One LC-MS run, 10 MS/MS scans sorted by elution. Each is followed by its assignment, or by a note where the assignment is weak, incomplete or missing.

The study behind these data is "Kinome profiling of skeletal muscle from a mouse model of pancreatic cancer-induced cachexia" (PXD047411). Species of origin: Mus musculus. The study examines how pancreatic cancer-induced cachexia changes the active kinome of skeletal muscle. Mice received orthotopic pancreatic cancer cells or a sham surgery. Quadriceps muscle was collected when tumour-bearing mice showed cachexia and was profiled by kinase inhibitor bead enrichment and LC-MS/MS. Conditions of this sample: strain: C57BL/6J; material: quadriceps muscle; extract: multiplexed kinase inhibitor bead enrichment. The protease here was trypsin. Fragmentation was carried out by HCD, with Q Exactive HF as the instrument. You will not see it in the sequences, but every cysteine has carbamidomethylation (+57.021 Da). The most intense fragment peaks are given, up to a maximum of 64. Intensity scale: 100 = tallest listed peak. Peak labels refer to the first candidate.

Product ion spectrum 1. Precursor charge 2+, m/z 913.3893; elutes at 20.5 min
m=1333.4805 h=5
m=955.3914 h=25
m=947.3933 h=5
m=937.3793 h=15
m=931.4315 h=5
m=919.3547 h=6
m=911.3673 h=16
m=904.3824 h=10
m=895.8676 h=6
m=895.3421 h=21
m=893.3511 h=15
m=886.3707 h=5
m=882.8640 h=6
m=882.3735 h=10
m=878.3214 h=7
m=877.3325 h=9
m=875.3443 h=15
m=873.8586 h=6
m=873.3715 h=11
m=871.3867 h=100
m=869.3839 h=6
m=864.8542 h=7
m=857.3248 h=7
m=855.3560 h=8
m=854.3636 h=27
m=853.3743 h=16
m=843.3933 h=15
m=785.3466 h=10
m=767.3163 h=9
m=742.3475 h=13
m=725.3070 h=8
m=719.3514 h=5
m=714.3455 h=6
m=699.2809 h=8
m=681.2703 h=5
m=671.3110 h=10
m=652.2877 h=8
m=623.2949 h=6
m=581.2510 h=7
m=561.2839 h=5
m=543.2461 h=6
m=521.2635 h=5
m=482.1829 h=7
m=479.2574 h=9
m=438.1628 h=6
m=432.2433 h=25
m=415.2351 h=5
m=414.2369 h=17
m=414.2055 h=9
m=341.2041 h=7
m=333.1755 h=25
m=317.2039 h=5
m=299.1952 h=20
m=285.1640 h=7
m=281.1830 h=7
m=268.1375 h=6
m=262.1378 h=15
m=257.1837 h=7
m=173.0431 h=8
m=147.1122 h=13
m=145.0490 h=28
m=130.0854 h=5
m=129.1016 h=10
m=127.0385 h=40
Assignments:
mz,ion
129.1016,y1-H2O
130.0854,y1-NH3
147.1122,y1
262.1378,y2
268.1375,b2-NH3
285.1640,b2
333.1755,y3
414.2055,b3
414.2369,y4-H2O
432.2433,y4
543.2461,b4
561.2839,y5
671.3110,b5
714.3455,a6
719.3514,y7
725.3070,b6-NH3
742.3475,b6
843.3933,a7
853.3743,b7-H2O
854.3636,b7-NH3
871.3867,b7
904.3824,p-H2O++
937.3793,y9-H2O
955.3914,y9
Ranked matches:
1. QREEQAEPDGTEVADK, carrying an aluminium ion in place of three protons (+23.958 Da) at an undetermined site (prob. 90%)

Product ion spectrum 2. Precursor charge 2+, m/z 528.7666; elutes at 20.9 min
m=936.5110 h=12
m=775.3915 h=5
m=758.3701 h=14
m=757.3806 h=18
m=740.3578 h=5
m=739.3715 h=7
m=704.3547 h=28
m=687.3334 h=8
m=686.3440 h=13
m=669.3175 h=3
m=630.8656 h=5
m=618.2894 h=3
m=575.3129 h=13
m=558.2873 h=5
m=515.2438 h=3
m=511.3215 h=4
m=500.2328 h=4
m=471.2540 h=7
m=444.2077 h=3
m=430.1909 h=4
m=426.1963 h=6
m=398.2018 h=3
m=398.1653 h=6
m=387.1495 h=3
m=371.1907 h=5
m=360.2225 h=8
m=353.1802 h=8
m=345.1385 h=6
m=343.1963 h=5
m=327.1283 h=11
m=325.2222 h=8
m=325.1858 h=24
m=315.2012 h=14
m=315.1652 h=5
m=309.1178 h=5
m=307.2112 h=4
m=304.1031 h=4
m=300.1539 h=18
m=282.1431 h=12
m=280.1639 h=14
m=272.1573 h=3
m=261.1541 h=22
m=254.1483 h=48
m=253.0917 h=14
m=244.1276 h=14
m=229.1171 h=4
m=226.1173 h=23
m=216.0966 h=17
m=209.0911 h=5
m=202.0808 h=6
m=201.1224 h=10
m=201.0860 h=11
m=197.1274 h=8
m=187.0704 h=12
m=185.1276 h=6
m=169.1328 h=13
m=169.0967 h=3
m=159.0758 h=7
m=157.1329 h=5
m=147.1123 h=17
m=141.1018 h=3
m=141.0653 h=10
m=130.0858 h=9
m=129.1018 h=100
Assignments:
mz,ion
129.1018,y1-H2O
130.0858,y1-NH3
147.1123,y1
159.0758,a2
187.0704,b2
244.1276,y2-NH3
261.1541,y2
272.1573,a3
282.1431,b3-H2O
300.1539,b3
309.1178,internal-E[Dehydrated]SQ-H2O
315.1652,internal-SQV
327.1283,internal-E[Dehydrated]SQ
343.1963,y3-NH3
353.1802,b4-H2O
360.2225,y3
371.1907,b4
398.1653,internal-AE[Dehydrated]SQ
426.1963,internal-E[Dehydrated]SQV
471.2540,y4-NH3
558.2873,y5-NH3
575.3129,y5
669.3175,y6-NH3
686.3440,y6
739.3715,y7-H2O
740.3578,y7-NH3
757.3806,y7
Ranked matches:
1. ADIAE[Dehydrated]SQVNK (prob. 80%)

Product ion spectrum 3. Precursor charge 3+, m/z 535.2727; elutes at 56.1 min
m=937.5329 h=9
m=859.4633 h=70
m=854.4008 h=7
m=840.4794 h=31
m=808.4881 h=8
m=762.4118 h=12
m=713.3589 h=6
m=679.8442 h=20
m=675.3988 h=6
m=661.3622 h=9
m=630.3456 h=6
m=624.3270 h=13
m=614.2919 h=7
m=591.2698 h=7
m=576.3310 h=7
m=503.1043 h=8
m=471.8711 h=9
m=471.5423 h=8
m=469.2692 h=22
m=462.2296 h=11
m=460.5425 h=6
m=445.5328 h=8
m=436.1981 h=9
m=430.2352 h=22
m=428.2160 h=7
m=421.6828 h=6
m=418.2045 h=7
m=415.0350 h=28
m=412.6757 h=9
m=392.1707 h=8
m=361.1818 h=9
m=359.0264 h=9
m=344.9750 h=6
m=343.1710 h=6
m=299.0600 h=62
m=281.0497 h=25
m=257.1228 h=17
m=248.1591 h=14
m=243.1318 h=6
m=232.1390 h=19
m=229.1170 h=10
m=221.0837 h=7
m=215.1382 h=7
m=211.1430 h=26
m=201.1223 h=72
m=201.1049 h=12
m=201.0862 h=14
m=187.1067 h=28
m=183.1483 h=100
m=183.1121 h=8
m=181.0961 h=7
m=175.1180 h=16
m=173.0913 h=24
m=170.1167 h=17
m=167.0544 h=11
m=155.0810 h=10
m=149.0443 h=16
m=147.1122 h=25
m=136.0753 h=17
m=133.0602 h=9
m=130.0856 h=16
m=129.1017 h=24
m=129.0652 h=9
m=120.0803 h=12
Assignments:
mz,ion
129.1017,y1-H2O
130.0856,y1-NH3
147.1122,y1
201.1223,a2
229.1170,b2
248.1591,y2
428.2160,b4
576.3310,y5
624.3270,y11++
675.3988,y6
679.8442,y12-NH3++
Ranked matches:
1. DLQAEEDKVNTLTK (prob. 90%)
Molecular formula: C67H114N18O27
Backbone bonds with an ion: 7 of 13

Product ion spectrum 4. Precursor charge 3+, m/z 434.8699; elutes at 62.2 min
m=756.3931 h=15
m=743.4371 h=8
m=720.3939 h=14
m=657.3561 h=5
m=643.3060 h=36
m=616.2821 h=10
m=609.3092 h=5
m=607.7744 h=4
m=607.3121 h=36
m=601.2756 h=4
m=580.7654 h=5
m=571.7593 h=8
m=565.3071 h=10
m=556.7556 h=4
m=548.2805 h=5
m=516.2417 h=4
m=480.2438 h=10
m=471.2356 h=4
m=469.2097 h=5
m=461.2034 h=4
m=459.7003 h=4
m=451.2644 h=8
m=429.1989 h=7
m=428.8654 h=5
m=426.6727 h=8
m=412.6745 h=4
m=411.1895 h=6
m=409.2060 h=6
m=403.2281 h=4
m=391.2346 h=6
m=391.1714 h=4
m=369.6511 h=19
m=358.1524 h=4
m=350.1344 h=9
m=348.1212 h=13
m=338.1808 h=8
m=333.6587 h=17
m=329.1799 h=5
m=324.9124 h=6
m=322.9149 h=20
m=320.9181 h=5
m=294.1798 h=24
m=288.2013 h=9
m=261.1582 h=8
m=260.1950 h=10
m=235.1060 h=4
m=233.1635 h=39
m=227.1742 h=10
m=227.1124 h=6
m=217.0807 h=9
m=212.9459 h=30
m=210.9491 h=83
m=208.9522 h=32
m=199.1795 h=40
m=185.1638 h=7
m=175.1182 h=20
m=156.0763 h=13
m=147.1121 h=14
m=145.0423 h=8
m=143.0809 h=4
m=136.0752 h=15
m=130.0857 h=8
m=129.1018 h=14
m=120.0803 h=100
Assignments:
mz,ion
136.0752,immonium Y
143.0809,b2
175.1182,y1
338.1808,y2
411.1895,y10+++
428.8654,p-H2O+++
429.1989,p-NH3+++
451.2644,y3
459.7003,y7++
516.2417,y8++
548.2805,y4-NH3
565.3071,y4
571.7593,y9-H2O++
580.7654,y9++
607.7744,y10-NH3++
616.2821,y10++
Ranked matches:
1. AAEILSDNIYR, carrying a calcium ion in place of two protons (+37.947 Da) at an undetermined site (prob. 40%)

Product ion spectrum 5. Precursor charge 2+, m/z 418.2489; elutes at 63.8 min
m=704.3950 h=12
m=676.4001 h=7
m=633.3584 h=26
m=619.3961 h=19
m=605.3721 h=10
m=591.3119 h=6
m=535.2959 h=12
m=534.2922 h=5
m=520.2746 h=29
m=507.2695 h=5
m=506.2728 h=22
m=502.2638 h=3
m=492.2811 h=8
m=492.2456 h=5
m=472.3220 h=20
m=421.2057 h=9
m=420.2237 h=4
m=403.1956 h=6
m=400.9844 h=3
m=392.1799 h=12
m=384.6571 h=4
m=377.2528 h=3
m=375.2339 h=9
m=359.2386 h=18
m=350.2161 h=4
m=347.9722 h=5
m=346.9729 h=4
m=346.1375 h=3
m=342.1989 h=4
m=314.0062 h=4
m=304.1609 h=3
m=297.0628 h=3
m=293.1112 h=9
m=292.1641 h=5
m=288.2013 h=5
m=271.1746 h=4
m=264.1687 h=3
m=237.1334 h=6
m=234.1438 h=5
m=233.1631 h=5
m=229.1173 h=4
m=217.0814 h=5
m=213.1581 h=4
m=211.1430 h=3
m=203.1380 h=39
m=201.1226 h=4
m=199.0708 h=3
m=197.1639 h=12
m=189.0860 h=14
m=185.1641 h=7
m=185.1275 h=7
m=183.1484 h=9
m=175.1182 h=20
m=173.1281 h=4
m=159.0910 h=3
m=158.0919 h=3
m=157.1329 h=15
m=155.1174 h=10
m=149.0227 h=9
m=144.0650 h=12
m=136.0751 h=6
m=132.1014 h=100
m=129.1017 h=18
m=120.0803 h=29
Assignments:
mz,ion
132.1014,y1
136.0751,immonium Y
185.1275,y2-H2O
203.1380,y2
264.1687,a2
292.1641,b2
342.1989,internal-EVL
392.1799,internal-YEV
403.1956,b3-H2O
421.2057,b3
492.2811,a4
502.2638,b4-H2O
520.2746,b4
633.3584,b5
676.4001,a6
704.3950,b6
Ranked matches:
1. KYEVLAL (prob. 95%)
Molecular formula: C40H66N8O11
Backbone bonds with an ion: 5 of 6

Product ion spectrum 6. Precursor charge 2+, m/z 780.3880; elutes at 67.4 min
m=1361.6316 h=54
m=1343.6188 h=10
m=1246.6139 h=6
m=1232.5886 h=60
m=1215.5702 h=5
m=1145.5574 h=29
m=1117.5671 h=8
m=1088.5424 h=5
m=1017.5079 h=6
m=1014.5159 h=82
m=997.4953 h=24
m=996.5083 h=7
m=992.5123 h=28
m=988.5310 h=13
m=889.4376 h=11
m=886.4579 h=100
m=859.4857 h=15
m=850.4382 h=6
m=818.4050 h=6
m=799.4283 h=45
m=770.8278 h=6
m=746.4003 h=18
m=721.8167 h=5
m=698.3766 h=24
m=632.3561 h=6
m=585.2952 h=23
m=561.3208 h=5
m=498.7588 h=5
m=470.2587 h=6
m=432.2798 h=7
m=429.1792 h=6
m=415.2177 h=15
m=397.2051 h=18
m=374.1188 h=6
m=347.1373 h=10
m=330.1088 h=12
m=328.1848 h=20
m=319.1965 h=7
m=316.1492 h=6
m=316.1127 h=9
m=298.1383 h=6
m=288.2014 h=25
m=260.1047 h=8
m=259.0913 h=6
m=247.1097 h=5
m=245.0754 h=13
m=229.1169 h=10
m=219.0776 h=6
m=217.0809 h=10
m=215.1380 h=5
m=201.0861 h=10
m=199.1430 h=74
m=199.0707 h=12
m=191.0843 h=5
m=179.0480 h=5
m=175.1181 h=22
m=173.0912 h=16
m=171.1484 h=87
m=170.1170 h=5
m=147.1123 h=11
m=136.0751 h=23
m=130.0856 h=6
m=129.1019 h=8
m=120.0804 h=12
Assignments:
mz,ion
171.1484,a2
173.0912,internal-AE-CO
175.1181,y1
191.0843,internal-SM-CO
199.0707,internal-ES-H2O
199.1430,b2
201.0861,internal-AE
215.1380,internal-TL
217.0809,internal-ES
219.0776,internal-SM
229.1169,internal-VE
260.1047,internal-MQ
288.2014,y2
298.1383,internal-VES-H2O
316.1492,internal-VES
328.1848,b3
347.1373,internal-SMQ
397.2051,b4-H2O
415.2177,b4
498.7588,y9-H2O++
585.2952,y5
698.3766,y6
799.4283,y7
886.4579,y8
996.5083,y9-H2O
997.4953,y9-NH3
1014.5159,y9
1145.5574,y10
1215.5702,y11-NH3
1232.5886,y11
1343.6188,y12-H2O
1361.6316,y12
Ranked matches:
1. VVESMQSTLD[Dehydrated]AEIR (prob. 70%)
2. VVESMQSTLDAE[Dehydrated]IR (prob. 20%)
The doubt is over which residue is modified.

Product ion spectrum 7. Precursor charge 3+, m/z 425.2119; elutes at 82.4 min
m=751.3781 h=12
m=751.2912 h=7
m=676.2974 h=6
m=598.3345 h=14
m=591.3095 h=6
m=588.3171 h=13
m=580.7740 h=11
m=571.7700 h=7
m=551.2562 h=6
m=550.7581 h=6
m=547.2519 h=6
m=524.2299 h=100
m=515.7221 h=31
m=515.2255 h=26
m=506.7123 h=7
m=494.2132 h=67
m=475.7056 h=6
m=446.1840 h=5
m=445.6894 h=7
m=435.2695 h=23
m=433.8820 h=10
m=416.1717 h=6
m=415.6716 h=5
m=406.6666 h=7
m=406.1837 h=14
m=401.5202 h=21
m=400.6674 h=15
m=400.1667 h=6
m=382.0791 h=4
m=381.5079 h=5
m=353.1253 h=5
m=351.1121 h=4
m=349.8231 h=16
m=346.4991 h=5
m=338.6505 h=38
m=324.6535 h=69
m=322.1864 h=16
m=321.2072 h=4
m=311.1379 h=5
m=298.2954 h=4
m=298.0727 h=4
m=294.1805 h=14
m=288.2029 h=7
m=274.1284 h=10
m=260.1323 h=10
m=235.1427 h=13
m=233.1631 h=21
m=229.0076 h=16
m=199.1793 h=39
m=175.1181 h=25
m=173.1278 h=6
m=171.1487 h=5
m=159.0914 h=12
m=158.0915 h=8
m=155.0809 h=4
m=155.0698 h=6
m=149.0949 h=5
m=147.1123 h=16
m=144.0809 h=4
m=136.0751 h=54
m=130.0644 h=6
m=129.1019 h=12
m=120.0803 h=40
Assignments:
mz,ion
120.0803,immonium F
136.0751,immonium Y
155.0809,internal-PG
158.0915,y1-NH3
175.1181,y1
199.1793,a2
322.1864,y2
349.8231,y8+++
435.2695,y3
475.7056,y7++
515.2255,y8-H2O++
515.7221,y8-NH3++
524.2299,y8++
571.7700,y9-H2O++
580.7740,y9++
598.3345,y4
676.2974,b6
Ranked matches:
1. LIPGQEYIFR, carrying a calcium ion in place of two protons (+37.947 Da) at an undetermined site (prob. 90%)

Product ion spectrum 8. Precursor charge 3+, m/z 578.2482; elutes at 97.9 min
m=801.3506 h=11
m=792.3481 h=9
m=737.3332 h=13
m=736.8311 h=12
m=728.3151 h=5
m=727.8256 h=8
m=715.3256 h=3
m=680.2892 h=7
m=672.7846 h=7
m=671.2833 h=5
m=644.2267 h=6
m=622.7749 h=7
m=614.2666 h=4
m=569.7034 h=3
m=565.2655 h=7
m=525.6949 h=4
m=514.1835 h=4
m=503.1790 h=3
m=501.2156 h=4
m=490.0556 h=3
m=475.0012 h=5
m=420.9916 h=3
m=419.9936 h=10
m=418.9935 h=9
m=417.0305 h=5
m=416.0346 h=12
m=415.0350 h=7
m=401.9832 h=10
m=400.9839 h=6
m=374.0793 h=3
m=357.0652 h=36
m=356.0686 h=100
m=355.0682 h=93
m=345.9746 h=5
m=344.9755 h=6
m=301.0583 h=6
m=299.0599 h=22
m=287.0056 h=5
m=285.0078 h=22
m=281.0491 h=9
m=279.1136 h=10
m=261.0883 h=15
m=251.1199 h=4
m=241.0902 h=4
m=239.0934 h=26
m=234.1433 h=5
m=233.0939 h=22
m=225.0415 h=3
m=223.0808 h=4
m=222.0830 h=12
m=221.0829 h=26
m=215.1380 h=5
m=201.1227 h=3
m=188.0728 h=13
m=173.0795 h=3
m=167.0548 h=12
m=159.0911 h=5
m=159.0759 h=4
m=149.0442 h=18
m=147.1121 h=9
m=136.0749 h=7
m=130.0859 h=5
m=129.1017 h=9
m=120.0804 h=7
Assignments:
mz,ion
129.1017,y1-H2O
130.0859,y1-NH3
147.1121,y1
215.1380,y4-NH3++
233.0939,a2
234.1433,y2
261.0883,b2
565.2655,y10++
614.2666,y11-NH3++
622.7749,y11++
671.2833,y12-H2O++
680.2892,y12++
727.8256,y13-H2O++
728.3151,y13-NH3++
736.8311,y13++
737.3332,y13++ isotope
792.3481,y14-H2O++
801.3506,y14++
Ranked matches:
1. MEIDDLASNMEVISK and a calcium ion in place of two protons (+37.947 Da), position not fixed by the fragments (prob. 90%)

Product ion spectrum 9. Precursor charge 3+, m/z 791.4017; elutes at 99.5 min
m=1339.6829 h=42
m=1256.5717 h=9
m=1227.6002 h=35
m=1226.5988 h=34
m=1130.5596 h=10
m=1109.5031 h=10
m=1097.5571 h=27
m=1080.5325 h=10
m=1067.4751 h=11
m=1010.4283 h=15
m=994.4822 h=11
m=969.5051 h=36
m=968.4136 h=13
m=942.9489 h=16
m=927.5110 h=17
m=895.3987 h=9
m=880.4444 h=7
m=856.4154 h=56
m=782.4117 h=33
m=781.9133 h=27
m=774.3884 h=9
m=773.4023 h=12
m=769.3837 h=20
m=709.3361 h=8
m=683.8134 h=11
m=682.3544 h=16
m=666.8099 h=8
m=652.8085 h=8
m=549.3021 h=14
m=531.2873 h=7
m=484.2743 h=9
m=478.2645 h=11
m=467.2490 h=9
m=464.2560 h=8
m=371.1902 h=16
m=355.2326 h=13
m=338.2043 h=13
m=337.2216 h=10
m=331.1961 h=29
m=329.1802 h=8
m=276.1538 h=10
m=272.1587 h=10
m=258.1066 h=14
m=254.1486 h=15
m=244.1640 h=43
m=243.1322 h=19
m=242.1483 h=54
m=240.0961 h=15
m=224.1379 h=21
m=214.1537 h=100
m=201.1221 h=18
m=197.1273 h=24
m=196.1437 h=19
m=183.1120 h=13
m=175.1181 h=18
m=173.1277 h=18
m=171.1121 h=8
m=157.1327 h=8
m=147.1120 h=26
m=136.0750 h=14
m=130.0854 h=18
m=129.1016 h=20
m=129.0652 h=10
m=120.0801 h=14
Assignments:
mz,ion
129.1016,y1-H2O
130.0854,y1-NH3
147.1120,y1
173.1277,a2
183.1120,b2-H2O
201.1221,b2
244.1640,a3
254.1486,b3-H2O
272.1587,b3
276.1538,y2
464.2560,y8++
880.4444,b10-H2O
927.5110,y8
994.4822,y19++
Ranked matches:
1. ISAINDAGVGEPAVIPNVEIVEK with a calcium ion in place of two protons (+37.947 Da) (unlocalised) (prob. 40%)

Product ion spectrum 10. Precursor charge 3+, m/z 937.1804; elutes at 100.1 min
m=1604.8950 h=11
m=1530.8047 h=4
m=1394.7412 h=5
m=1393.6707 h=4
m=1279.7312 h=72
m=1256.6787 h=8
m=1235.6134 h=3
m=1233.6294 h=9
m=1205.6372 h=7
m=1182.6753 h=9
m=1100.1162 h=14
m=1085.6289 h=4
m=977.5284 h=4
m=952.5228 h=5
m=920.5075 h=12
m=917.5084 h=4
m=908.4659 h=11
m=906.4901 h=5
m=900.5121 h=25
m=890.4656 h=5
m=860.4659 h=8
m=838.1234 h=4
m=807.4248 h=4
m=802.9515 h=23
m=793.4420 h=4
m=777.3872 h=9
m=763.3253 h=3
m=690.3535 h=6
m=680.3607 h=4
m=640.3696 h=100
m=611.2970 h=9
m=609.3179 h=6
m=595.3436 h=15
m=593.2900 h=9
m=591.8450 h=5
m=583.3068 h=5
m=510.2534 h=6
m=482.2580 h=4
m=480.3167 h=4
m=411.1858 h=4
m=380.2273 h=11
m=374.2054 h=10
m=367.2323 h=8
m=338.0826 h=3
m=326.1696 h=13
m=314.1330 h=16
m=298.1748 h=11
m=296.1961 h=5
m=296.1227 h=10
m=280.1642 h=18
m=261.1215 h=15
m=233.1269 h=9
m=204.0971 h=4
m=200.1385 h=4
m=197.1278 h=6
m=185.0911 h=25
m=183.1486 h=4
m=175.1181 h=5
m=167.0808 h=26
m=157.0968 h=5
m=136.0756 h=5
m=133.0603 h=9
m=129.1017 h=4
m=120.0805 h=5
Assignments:
mz,ion
157.0968,a2
167.0808,b2-H2O
175.1181,y1
185.0911,b2
197.1278,internal-PV
280.1642,b3-H2O
296.1227,internal-PSE-H2O
296.1961,internal-PVV
298.1748,b3
314.1330,internal-PSE
326.1696,internal-EPV
367.2323,internal-PVVA
380.2273,internal-PPGK
411.1858,internal-PSEP
480.3167,internal-PVVAL
482.2580,b5
510.2534,internal-PSEPV
583.3068,a6
591.8450,y11++
593.2900,b6-H2O
595.3436,internal-PVVALD
609.3179,internal-PSEPVV
611.2970,b6
640.3696,y12++
802.9515,y15++
807.4248,b8
838.1234,y24+++
860.4659,y16++
900.5121,y8
906.4901,b9
952.5228,y18++
977.5284,b10
1085.6289,y10
1100.1162,y21++
1182.6753,y11
1205.6372,b12
1256.6787,y24++
1279.7312,y12
1530.8047,b15
1604.8950,y15
Ranked matches:
1. PSLPSEPVVALDPIDPPGKPEVISVTR (prob. 99%)
Molecular formula: C127H209N31O40
Backbone bonds with an ion: 14 of 26